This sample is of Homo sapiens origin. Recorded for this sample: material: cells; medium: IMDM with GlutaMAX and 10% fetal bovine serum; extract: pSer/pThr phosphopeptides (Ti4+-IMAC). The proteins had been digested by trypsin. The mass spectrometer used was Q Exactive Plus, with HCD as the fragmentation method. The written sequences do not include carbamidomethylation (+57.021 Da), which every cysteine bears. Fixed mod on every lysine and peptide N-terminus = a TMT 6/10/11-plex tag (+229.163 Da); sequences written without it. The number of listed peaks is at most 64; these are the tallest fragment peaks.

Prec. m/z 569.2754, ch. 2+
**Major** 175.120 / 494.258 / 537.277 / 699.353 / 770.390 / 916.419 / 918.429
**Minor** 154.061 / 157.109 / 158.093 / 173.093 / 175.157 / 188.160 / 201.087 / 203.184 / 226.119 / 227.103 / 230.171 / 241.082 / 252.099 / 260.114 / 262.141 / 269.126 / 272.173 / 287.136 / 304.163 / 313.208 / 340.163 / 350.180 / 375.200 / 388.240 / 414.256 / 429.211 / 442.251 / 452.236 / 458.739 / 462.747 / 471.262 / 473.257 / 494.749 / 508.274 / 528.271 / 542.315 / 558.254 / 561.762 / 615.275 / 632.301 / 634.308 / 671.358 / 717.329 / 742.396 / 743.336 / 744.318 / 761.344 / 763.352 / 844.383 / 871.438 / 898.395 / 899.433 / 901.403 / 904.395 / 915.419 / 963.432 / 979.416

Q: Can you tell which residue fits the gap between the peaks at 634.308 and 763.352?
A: Gap 129.044: glutamate (E), residue mass 129.043.

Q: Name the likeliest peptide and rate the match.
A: M[+15.9949]EQEAER, probability 99%

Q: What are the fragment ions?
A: [(175.120, "y1"), (304.163, "y2"), (375.200, "y3"), (632.301, "y5"), (761.344, "y6"), (634.308, "b3"), (763.352, "b4"), (963.432, "b6"), (157.109, "y1-H2O"), (158.093, "y1-NH3"), (287.136, "y2-NH3"), (615.275, "y5-NH3"), (743.336, "y6-H2O"), (744.318, "y6-NH3"), (442.251, "b2-CH4SO"), (699.353, "b4-CH4SO"), (770.390, "b5-CH4SO"), (899.433, "b6-CH4SO"), (537.277, "precursor-CH4SO^2+"), (230.171, "whole tag")]

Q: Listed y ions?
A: y1, y2, y3, y5 and y6.

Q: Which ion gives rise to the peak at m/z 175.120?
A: The identity of the m/z 175.120 peak is y1: the last residue (R), charge 1+.

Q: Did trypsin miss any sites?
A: Count: 0.